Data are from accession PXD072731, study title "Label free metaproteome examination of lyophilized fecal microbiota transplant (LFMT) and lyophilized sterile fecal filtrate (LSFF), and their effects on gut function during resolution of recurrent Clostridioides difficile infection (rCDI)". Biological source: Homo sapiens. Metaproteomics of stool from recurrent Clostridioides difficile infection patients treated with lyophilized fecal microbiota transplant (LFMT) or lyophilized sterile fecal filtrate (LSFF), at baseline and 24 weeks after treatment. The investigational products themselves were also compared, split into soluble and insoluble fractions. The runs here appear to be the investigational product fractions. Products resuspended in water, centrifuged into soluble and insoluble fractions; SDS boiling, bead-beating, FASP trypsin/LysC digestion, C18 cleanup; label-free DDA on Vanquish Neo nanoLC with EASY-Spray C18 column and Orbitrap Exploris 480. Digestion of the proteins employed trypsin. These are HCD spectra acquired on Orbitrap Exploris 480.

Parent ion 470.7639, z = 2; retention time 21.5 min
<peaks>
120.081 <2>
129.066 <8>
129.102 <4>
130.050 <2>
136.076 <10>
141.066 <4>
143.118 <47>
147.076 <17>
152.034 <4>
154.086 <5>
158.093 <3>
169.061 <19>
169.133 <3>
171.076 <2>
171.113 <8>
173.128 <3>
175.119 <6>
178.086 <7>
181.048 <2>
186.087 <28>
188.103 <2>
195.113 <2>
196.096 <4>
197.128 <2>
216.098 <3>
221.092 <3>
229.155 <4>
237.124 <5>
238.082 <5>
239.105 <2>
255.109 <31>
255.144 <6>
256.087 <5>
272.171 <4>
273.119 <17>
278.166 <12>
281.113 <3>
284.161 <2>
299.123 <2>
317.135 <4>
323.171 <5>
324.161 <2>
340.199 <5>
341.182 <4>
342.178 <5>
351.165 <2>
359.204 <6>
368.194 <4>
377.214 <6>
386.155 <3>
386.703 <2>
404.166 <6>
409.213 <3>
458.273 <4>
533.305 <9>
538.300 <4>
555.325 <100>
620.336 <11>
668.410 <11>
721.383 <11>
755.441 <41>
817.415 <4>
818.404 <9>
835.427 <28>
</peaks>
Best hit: GQSLPVSPR
ID confidence: 99%
Precursor error: -0.6 ppm | Intensity explained: 53% | Bond coverage: 7 of 8 | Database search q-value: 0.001 | Cleavage: one end was not made by the enzyme | Order not shown by the fragments: G1-Q2
Fragment annotation:
m/z 158.093: a2
m/z 169.061: b2-NH3
m/z 169.133: int PV-CO
m/z 175.119: y1
m/z 186.087: b2
m/z 188.103: int QS-CO
m/z 197.128: int PV
m/z 216.098: int QS
m/z 255.109: b3-H2O
m/z 255.144: y2-NH3
m/z 272.171: y2
m/z 273.119: b3
m/z 278.166: y5²⁺
m/z 284.161: int PVS
m/z 342.178: y3-NH3
m/z 359.204: y3
m/z 368.194: b4-H2O
m/z 458.273: y4
m/z 538.300: y5-NH3
m/z 555.325: y5
m/z 668.410: y6
m/z 755.441: y7